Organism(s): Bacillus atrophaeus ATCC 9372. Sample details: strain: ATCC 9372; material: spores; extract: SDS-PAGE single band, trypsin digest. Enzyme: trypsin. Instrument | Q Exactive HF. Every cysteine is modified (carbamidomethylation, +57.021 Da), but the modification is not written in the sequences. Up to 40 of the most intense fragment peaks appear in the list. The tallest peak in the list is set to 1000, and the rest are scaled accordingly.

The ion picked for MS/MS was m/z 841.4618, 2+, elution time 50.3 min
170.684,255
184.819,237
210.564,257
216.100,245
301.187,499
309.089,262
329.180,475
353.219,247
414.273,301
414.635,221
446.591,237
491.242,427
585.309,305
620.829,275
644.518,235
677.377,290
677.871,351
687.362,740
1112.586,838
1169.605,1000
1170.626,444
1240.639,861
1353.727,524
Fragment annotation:
491.242 y4
687.362 y6 +PV
1112.586 y10
1169.605 y11 +G
585.309 y11²⁺
1240.639 y12 +A
620.829 y12²⁺
1353.727 y13 +L
677.377 y13²⁺
216.100 b3 +ASG
329.180 b4 +L
301.187 a4
Match: ASGLLAGPEAKPVTENK (probable)
Mods: none
Formula: C73H124N20O25
Calculated mass: 1680.9046 Da
Precursor error: +2.6 ppm
Matched intensity: 68%
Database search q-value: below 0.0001
Source protein: 6-phosphogluconate dehydrogenase, decarboxylating (BATR1942_10240, A0ABN3ZBJ5)
Residues: 299-315
Species: Bacillus atrophaeus
Measured neutral mass: 1680.909 Da
Order not shown by the fragments: A1-G3, P8-K11, P12-V13, T14-K17